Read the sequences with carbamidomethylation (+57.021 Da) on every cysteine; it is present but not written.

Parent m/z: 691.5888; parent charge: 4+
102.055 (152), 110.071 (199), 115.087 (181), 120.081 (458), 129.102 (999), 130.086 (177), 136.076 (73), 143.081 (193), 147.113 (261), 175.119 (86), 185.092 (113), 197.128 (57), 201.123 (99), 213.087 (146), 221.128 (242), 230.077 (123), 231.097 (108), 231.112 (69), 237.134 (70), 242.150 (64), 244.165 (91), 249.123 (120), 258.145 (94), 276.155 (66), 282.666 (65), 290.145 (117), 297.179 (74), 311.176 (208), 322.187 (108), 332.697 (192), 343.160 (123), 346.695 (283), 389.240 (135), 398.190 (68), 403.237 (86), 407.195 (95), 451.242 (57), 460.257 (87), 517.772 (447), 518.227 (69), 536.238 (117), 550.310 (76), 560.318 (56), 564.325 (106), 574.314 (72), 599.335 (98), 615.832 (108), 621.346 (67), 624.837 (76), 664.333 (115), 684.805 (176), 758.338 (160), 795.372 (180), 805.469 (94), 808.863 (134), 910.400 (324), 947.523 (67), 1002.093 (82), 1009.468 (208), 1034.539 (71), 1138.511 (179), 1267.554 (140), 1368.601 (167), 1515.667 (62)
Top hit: AAVKGHGAINDLTFTEEVDMKEMEK (confidence 0.99)
Modifications: none
Elemental formula: C118H191N31O41S2
Precursor error: +0.2 ppm
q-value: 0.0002
Precursor neutral mass: 2762.326 Da
Stretches of unproven order: K4-H6
Assigned peaks: y1 = 147.113; y2 = 276.155; y3 = 407.195; y4 = 536.238; y5 = 664.333; y6 = 795.372; y6++ = 398.190; y7 = 910.400; y8 = 1009.468; y9 = 1138.511; y10 = 1267.554; y11 = 1368.601; y11++ = 684.805; y12 = 1515.667; y12++ = 758.338; y13++ = 808.863; b2 = 143.081; b3 = 242.150; b6 = 564.325; b6++ = 282.666; b7 = 621.346; b7++ = 311.176; b8++ = 346.695; b9 = 805.469; b9++ = 403.237; b10++ = 460.257; b11 = 1034.539; b11++ = 517.772; b12++ = 574.314; b13++ = 624.837; y1-H2O = 129.102; y1-NH3 = 130.086; y2-H2O = 258.145; y4-H2O = 518.227; b13-H2O++ = 615.832; a2 = 115.087; int TE-H2O = 213.087; int TF-CO = 221.128; int ND = 230.077; int TE = 231.097; int TF-H2O = 231.112; int TF = 249.123; int IND = 343.160; Imm-E = 102.055; Imm-H = 110.071; Imm-F = 120.081

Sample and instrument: The peptides result from digestion with trypsin. The measurements were made on Q Exactive HF-X.